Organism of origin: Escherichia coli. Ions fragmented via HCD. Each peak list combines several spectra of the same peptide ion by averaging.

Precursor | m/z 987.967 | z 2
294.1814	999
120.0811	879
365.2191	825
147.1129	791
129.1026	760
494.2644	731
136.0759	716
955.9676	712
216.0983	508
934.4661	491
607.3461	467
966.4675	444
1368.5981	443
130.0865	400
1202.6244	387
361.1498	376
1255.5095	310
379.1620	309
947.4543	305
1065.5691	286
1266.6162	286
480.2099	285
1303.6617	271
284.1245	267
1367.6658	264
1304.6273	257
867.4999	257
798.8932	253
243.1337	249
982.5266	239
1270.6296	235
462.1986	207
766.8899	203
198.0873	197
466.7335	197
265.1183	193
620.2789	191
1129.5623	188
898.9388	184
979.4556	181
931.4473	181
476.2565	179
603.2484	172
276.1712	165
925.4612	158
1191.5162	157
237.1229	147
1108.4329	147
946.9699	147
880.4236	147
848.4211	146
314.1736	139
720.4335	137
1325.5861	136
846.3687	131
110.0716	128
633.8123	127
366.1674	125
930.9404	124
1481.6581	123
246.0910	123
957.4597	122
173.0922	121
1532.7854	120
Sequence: AT[+43.0058]YTQTHM[+15.9949]DFIIEAFK (near certain, 99%)
PTMs: carbamylation on T2 and oxidation on M8
Molecular formula: C89H131N21O28S
Monoisotopic mass: 1973.9193 Da
Order not shown by the fragments: A1-T2
Fragment ions:
294.1814	999 = y2
120.0811	879 = F immonium
365.2191	825 = y3
147.1129	791 = y1
129.1026	760 = y1-H2O
494.2644	731 = y4
136.0759	716 = Y immonium
955.9676	712 = precursor-CH4SO^2
216.0983	508 = b2
934.4661	491 = unknown
607.3461	467 = y5
966.4675	444 = unknown
1368.5981	443 = b11
130.0865	400 = y1-NH3
1202.6244	387 = y10-CH4SO
361.1498	376 = b3-H2O
1255.5095	310 = b10
379.1620	309 = b3
947.4543	305 = unknown
1065.5691	286 = y9-CH4SO
1266.6162	286 = y10
480.2099	285 = b4
1303.6617	271 = y11-CH4SO
284.1245	267 = unknown
1367.6658	264 = y11
1304.6273	257 = unknown
867.4999	257 = y7
798.8932	253 = y13^2
243.1337	249 = internal-IE
982.5266	239 = y8
1270.6296	235 = unknown
462.1986	207 = b4-H2O
766.8899	203 = y13-CH4SO^2
198.0873	197 = b2-H2O
466.7335	197 = unknown
265.1183	193 = internal-YT
620.2789	191 = unknown
1129.5623	188 = y9
898.9388	184 = unknown
979.4556	181 = precursor-NH3^2
931.4473	181 = unknown
476.2565	179 = y4-H2O
603.2484	172 = unknown
276.1712	165 = y2-H2O
925.4612	158 = unknown
1191.5162	157 = b10-CH4SO
237.1229	147 = internal-YT-CO
1108.4329	147 = b9
946.9699	147 = unknown
880.4236	147 = y14^2
848.4211	146 = y14-CH4SO^2
314.1736	139 = internal-IEA
720.4335	137 = y6
1325.5861	136 = unknown
846.3687	131 = b7
110.0716	128 = H immonium
633.8123	127 = y10^2
366.1674	125 = unknown
930.9404	124 = unknown
1481.6581	123 = unknown
246.0910	123 = unknown
957.4597	122 = unknown
173.0922	121 = unknown
1532.7854	120 = y13-CH4SO